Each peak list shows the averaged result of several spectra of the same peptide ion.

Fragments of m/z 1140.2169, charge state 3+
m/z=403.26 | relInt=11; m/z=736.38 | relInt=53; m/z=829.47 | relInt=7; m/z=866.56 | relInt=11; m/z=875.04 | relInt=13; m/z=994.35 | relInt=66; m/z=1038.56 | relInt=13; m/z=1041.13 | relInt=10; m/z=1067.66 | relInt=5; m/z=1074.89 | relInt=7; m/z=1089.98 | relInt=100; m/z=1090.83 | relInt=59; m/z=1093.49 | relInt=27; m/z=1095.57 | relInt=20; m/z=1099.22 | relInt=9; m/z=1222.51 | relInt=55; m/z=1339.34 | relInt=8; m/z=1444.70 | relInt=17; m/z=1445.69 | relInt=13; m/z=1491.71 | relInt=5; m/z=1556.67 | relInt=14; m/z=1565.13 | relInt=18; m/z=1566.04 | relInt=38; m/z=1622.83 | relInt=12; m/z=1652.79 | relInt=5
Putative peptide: [iTRAQ8plex]-VGPDGVLSIESSSSFETTVEVEEGM[Oxidation]EIDR
Posterior probability: 90%
Modifications: an iTRAQ 8-plex tag on the N-terminus and oxidation on M25
Formula: C137[13C]7H232N35[15N]O57S
Monoisotopic mass: 3417.6288 Da
Cleavages seen: 10 of 28
From protein: Chaperonin 60 subunit alpha 1, chloroplastic (CPN60A1, P21238)
Position in protein: 213-241
Organism: Arabidopsis thaliana
Order not shown by the fragments: V1-V6, L7-E10, S11-F15, E16-V19, G24-E26
Ions assigned: [(403.26, "y3"), (736.38, "y6"), (829.47, "b6"), (875.04, "b15-H2O(2+)"), (994.35, "y8"), (1074.89, "y19(2+)"), (1089.98, "b19-H2O(2+)"), (1093.49, "y9"), (1099.22, "b19(2+)"), (1222.51, "y10"), (1556.67, "b27-H2O(2+) or b27-NH3(2+)"), (1565.13, "b27(2+)"), (1622.83, "b28(2+)"), (1652.79, "y14")]

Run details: Sample: Arabidopsis thaliana. The data were collected using CID fragmentation. Expect fragment mass errors of up to 0.5 m/z.